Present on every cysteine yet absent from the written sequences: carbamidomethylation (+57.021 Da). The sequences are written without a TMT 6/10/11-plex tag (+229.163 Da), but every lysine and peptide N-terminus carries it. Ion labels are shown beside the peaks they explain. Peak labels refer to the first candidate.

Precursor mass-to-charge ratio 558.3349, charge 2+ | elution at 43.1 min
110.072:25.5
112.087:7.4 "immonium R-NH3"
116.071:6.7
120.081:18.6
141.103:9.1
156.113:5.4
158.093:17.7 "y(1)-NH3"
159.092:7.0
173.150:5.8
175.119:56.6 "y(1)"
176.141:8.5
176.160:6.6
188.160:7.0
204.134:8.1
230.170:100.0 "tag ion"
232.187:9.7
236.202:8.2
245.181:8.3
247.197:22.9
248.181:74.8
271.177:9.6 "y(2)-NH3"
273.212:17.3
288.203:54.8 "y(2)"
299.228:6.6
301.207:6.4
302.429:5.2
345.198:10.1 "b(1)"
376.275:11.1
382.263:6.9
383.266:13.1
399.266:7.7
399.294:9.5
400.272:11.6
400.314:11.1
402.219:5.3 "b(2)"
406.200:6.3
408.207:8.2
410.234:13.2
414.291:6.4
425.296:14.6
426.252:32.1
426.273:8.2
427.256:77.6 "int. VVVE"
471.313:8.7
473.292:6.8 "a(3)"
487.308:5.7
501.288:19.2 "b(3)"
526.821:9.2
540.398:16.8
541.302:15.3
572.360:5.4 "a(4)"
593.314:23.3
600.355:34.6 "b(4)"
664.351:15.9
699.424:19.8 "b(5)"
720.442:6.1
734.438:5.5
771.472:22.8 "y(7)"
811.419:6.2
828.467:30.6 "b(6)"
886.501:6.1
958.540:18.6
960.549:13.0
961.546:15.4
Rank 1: DGVVVEIR (almost certain, 99%)
Mods: only the fixed ones; Elemental formula: C46[13C]4H87N12[15N]O15; Bond coverage: 7 of 7; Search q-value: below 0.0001

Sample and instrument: Species: Synechococcus elongatus PCC 7942 = FACHB-805. Conditions of this sample: strain: PCC 7942; method: TMT labelling, nanoLC-MS/MS Q Exactive HF-X, HCD DDA; mixed conditions: uninduced, 2 h induced, 4 h induced degron system (3 replicates each). Proteolysis: trypsin.